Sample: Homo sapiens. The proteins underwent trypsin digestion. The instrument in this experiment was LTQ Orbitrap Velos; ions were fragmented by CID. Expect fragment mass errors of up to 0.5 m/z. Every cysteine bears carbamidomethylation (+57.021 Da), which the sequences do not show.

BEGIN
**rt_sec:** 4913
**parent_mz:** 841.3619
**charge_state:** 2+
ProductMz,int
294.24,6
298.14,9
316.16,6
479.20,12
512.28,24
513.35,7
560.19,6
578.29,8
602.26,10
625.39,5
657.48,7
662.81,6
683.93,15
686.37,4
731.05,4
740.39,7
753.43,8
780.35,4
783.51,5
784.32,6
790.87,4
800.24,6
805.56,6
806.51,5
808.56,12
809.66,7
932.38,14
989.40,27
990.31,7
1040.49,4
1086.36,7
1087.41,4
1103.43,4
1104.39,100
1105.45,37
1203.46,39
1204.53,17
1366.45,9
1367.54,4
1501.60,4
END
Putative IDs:
* DSLYVDGDCTM[+15.9949]DIR[+6.0201], probability 99%
Mods: oxidation on M11 and a heavy SILAC label on R14; Chemical formula: C61[13C]6H106N18O28S2; Theoretical neutral mass: 1680.7067 Da; Precursor mass error: +1.5 ppm; Bond coverage: 10 of 13; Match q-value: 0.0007; Species: Homo sapiens; Precursor neutral mass: 1680.709 Da; Stretches of unproven order: D8-C9, T10-D12
Annotation:
y2 294.24
b3-H2O 298.14
b3 316.16
b4 479.20
b5-H2O 560.19
b5 578.29
y10 2+ 602.26
y5 657.48
y11 2+ 683.93
y12 2+ 740.39
y13 2+ 784.32
y6-NH3 800.24
y7 932.38
y8 989.40
y8 isotope 990.31
y9-H2O 1086.36
y9 1104.39
y9 isotope 1105.45
y10 1203.46
y10 isotope 1204.53
y11 1366.45
y11 isotope 1367.54
b13 1501.60